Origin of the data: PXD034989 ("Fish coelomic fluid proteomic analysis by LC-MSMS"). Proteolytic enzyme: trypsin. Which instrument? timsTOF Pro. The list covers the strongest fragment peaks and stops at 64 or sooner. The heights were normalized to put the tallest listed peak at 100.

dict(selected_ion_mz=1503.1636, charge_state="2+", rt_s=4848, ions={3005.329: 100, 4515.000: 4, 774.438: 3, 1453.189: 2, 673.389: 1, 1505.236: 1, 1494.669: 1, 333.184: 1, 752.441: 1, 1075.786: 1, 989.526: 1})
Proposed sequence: VC[Carbamidomethyl]QC[Carbamidomethyl]SGSTSC[Carbamidomethyl]C[Carbamidomethyl]DISLTSISQTLGAVGEK (60%)
Fragment matches: y7 at 673.389, y8 at 774.438, y10 at 989.526, p-NH3^2+ at 1494.669, p at 3005.329